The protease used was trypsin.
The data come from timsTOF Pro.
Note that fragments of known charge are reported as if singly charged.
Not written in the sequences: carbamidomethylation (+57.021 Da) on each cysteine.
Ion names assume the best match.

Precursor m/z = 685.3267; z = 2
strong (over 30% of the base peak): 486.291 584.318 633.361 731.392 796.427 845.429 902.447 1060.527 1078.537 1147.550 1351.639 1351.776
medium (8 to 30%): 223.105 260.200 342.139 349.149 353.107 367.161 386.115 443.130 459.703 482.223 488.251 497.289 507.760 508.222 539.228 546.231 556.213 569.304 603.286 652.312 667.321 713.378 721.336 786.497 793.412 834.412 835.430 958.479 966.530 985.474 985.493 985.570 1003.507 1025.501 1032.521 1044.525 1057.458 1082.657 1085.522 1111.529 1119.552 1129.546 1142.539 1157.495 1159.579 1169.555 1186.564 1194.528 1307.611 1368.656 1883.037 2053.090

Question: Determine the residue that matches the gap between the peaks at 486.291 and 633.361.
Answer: The distance between the peaks is 147.070, which fits the residue mass of phenylalanine (F), 147.068.

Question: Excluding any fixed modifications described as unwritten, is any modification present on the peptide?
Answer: No, there is none to report.

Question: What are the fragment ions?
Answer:
mz,ion
260.200,y2
486.291,y4
633.361,y5
796.427,y6
966.530,y8
386.115,b3-H2O
443.130,b4-H2O
556.213,b5-H2O

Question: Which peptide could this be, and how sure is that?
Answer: ENCGIYFPEIK - almost certain, 99%

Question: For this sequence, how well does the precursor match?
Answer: The expected m/z is 685.3265, making the error +0.3 ppm.

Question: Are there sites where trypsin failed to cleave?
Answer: Zero.

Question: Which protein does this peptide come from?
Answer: 5'-nucleotidase domain-containing protein 1 (NT5DC1, Q5TFE4), residues 177 to 187.